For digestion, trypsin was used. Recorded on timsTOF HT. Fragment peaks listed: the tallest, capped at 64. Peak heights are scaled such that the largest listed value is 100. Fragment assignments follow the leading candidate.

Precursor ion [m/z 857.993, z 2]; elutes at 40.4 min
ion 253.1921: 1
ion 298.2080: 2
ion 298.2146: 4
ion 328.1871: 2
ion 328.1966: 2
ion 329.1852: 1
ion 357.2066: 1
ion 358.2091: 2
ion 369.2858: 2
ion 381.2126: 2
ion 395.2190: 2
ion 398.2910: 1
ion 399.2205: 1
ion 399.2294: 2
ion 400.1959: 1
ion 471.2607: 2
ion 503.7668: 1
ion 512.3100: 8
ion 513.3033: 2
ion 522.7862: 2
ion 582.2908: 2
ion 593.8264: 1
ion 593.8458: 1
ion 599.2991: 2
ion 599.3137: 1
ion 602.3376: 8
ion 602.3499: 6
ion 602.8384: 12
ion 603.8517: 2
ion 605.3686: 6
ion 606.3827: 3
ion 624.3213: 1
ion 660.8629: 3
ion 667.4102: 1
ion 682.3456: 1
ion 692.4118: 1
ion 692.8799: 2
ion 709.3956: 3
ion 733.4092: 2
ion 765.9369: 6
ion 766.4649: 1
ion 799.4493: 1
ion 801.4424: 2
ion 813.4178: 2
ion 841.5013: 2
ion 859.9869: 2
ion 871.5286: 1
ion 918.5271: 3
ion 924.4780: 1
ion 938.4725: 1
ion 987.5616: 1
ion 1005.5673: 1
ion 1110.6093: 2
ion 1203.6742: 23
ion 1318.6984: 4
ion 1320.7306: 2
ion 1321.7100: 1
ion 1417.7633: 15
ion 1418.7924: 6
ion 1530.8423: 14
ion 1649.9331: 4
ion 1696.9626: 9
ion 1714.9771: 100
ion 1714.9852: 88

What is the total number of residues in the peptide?
Its length is 16 residues.

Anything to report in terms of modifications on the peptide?
No, none to report.

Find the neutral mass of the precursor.
M = (m/z − 1.00728) × 2 = 1713.971 Da.

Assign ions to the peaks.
{"b3": 298.2146, "internal-IVD": 328.1871, "internal-PLF": 358.2091, "internal-AIVD": 399.2205, "b5": 512.3100, "y11-NH3^2": 593.8264, "internal-PTSGKQ": 599.3137, "y11^2": 602.3376, "y11^2 isotope": 602.8384, "y5": 605.3686, "y13^2": 709.3956, "y14^2": 765.9369, "y15^2": 801.4424, "y8": 918.5271, "y9-H2O": 987.5616, "y9": 1005.5673, "b11": 1110.6093, "y11": 1203.6742, "y12": 1318.6984, "b13": 1320.7306, "y13": 1417.7633, "y14": 1530.8423, "precursor": 1714.9771}

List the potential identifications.
LAIVDPTSGKQPLFTK
Assignment confidence: firm